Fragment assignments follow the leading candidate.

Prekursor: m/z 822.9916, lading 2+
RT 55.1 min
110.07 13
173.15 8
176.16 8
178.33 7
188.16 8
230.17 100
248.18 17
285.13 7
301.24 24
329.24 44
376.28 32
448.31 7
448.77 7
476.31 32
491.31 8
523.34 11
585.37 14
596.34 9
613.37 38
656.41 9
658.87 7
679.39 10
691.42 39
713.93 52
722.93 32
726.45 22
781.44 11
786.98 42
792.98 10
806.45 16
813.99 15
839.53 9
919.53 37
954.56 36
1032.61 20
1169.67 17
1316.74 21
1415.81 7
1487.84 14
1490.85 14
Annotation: y1 +K(tmt) at 376.28, y2 +D at 491.31, y3 +K(lac) at 691.42, y4 +D at 806.45, y5 +L at 919.53, y6 +I at 1032.61, y7 +H at 1169.67, y8 +F at 1316.74, y8^2+ at 658.87, b1 +(tmt)-V at 329.24, b2 +F at 476.31, b3 +H at 613.37, b4 +I at 726.45, b5 +L at 839.53, b6 +D at 954.56, a1 at 301.24, a2 at 448.31, a3 at 585.37, p-H2O^2+ at 813.99, FH internal at 285.13, Imm-H at 110.07, whole tag at 230.17
Putative peptide: (tmt)-VFHILDK(lac)DK(tmt) (prob. 0.75)
Measured neutral mass: 1643.969 Da

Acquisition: Species of origin: Mus musculus. Conditions of this sample: strain: C57BL/6J; material: quadriceps muscle; extract: TiO2 phosphopeptide enrichment (acetyl-lysine flow-through); sex: male; mixed groups: young, aged, aged + Corylin, pooled reference. Proteins were digested with trypsin. Instrument for these spectra: Orbitrap Fusion Lumos.